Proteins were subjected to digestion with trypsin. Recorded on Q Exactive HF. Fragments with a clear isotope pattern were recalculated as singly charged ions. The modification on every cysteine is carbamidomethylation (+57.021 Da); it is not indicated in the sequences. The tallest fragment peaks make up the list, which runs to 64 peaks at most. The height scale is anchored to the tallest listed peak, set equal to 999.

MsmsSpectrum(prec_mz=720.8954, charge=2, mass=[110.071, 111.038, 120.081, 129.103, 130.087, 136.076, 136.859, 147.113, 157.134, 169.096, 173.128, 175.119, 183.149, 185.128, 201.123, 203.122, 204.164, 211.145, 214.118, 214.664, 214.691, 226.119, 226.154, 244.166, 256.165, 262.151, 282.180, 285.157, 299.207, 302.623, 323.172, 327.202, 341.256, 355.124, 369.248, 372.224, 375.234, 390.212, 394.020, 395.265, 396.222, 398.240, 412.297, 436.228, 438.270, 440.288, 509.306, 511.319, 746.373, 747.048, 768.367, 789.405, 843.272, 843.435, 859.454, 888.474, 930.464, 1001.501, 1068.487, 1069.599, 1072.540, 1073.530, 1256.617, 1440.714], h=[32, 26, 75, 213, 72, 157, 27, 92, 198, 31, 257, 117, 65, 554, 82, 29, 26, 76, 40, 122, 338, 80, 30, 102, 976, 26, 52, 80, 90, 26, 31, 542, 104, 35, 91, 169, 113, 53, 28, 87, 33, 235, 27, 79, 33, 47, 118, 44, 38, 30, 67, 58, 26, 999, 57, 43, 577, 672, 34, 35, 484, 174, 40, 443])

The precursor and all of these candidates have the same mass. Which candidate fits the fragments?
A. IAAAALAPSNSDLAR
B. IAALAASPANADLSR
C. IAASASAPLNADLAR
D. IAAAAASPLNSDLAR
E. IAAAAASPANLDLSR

IAALAASPANADLSR (B). Matched ions (b and y): 7 for A, 13 for B, 3 for C, 5 for D and 7 for E.

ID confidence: 0.99
Ion assignments: 157.134: a_2 | 169.096: int PA | 173.128: int LS-CO | 175.119: y_1 | 185.128: b_2 | 201.123: int LS | 256.165: b_3 | 262.151: y_2 | 327.202: int AALA | 341.256: a_4 | 369.248: b_4 | 375.234: y_3 | 440.288: b_5 | 511.319: b_6 | 746.373: y_7 | 843.435: y_8 | 930.464: y_9 | 1001.501: y_10 | 1072.540: y_11